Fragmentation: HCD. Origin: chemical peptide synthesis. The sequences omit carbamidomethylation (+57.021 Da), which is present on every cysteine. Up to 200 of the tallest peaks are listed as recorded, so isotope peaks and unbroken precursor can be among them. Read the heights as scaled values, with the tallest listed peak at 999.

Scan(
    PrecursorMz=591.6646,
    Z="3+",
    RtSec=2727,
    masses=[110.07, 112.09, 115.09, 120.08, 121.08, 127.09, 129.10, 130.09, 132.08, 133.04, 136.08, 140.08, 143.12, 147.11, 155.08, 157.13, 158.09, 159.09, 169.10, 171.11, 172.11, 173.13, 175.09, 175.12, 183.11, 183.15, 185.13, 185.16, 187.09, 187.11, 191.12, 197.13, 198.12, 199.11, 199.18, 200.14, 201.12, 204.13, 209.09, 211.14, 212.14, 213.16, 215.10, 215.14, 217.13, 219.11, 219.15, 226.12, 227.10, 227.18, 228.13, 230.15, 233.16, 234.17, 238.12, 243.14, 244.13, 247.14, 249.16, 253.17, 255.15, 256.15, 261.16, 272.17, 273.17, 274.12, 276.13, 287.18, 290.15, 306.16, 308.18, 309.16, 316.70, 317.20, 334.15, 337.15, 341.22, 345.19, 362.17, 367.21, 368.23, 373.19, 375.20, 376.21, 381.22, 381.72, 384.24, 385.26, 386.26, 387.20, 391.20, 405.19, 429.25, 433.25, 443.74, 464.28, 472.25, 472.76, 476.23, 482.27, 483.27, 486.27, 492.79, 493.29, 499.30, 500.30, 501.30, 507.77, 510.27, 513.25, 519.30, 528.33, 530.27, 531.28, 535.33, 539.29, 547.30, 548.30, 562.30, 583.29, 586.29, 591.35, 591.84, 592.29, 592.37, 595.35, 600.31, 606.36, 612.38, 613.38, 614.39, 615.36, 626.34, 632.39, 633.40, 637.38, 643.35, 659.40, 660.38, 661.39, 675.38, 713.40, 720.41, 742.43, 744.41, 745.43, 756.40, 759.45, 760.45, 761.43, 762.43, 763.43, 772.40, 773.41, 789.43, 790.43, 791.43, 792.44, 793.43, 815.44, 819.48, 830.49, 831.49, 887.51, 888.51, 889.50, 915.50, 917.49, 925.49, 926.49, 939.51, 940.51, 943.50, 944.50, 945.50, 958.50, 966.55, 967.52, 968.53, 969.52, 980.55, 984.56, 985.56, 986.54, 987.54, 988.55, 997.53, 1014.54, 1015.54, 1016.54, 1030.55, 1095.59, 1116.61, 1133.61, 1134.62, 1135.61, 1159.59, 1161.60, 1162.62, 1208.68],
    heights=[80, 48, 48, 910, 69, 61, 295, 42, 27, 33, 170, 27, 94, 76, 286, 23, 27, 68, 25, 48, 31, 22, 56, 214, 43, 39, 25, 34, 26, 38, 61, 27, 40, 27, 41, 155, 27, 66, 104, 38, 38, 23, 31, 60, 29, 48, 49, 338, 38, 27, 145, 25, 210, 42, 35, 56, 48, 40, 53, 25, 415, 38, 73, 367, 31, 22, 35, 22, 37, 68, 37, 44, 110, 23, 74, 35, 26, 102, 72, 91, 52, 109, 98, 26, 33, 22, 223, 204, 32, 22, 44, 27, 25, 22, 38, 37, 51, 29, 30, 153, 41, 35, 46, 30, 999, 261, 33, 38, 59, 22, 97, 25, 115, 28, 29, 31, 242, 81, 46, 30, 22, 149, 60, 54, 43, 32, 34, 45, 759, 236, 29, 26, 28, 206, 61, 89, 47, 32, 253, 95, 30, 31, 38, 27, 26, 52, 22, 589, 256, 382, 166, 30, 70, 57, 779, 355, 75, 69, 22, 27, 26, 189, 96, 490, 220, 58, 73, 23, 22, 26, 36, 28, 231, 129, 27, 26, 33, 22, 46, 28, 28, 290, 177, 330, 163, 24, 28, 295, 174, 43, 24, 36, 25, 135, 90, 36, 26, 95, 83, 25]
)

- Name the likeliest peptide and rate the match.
  NLRYIEPGAFINLPR
Estimated probability: 99%

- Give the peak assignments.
  175.12: y1; 272.17: y2; 385.26: y3; 499.30: y4; 612.38: y5; 759.45: y6; 830.49: y7; 887.51: y8; 984.56: y9; 492.79: y9^2; 228.13: b2; 384.24: b3; 547.30: b4; 660.38: b5; 789.43: b6; 443.74: b7^2; 943.50: b8; 1014.54: b9; 507.77: b9^2; 1161.60: b10; 158.09: y1-NH3; 255.15: y2-NH3; 368.23: y3-NH3; 482.27: y4-NH3; 595.35: y5-NH3; 742.43: y6-NH3; 1095.59: y10-H2O; 1208.68: y11-H2O; 367.21: b3-NH3; 530.27: b4-NH3; 643.35: b5-NH3; 772.40: b6-NH3; 925.49: b8-H2O; 200.14: a2; 519.30: a4; 632.39: a5; 761.43: a6; 915.50: a8; 986.54: a9; 1133.61: a10; 127.09: internal-PG-CO; 155.08: internal-PG; 183.15: internal-LP-CO; 191.12: internal-AF-CO; 199.11: internal-EP-CO; 209.09: internal-EP-H2O; 211.14: internal-LP; 219.11: internal-AF; 226.12: internal-PGA; 227.10: internal-EP; 233.16: internal-FI-CO; 261.16: internal-FI; 276.13: internal-GAF; 341.22: internal-INL; 373.19: internal-PGAF; 375.20: internal-FIN; 562.30: internal-RYIE; 600.31: internal-PGAFIN; 112.09: imm. R-NH3; 120.08: imm. F; 136.08: imm. Y; 121.08: imm. F M+1; 234.17: internal-FI-CO M+1; 256.15: y2-NH3 M+1; 273.17: y2 M+1; 376.21: internal-FIN M+1; 386.26: y3 M+1; 483.27: y4-NH3 M+1; 493.29: y9^2 M+1; 500.30: y4 M+1; 501.30: y4 M+2; 548.30: b4 M+1; 613.38: y5 M+1; 614.39: y5 M+2; 633.40: a5 M+1; 661.39: b5 M+1; 760.45: y6 M+1; 762.43: a6 M+1; 763.43: a6 M+2; 773.41: b6-NH3 M+1; 790.43: b6 M+1; 791.43: b6 M+2; 792.44: b6 M+3; 831.49: y7 M+1; 888.51: y8 M+1; 926.49: b8-H2O M+1; 944.50: b8 M+1; 945.50: b8 M+2; 985.56: y9 M+1; 987.54: a9 M+1; 988.55: a9 M+2; 1015.54: b9 M+1; 1016.54: b9 M+2; 1134.62: a10 M+1; 1135.61: a10 M+2

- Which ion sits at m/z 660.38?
  m/z 660.38 is assigned as b5, that is, the first 5 residues (NLRYI), charge 1+.

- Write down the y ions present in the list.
  y1, y2, y3, y4, y5, y6, y7, y8 and y9.

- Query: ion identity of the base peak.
  m/z 499.30: y4, the last 4 residues (NLPR), charge 1+.

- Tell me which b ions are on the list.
  b2, b3, b4, b5, b6, b7, b8, b9 and b10.